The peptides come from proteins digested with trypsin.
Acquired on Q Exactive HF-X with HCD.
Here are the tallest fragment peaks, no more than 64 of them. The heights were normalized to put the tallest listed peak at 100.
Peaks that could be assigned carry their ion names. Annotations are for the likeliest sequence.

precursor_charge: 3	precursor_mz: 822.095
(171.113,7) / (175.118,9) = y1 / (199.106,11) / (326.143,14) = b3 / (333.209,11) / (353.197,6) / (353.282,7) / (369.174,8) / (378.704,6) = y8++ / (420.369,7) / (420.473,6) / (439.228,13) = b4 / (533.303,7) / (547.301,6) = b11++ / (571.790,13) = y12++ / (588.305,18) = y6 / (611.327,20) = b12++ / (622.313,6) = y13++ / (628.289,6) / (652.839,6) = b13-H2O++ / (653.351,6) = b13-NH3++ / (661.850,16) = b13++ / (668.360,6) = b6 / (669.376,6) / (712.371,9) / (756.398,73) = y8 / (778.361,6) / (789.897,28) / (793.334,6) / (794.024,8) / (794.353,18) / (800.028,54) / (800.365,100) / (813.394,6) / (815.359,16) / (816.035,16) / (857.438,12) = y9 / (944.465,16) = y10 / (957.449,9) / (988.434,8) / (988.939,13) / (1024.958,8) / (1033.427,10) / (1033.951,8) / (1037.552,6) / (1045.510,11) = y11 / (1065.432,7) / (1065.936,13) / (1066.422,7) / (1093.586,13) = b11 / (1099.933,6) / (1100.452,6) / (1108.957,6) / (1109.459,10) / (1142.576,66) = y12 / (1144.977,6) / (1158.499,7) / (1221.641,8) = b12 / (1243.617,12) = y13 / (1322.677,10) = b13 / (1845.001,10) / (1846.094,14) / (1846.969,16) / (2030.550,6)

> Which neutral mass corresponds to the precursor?
2463.263 Da, obtained as 3 × (m/z − 1.00728).

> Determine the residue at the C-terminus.
It is arginine (R).

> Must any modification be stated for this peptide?
Modifications to report: none.

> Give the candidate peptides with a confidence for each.
STHLKTPASGLQTPTSTPAPGSATR (0.99)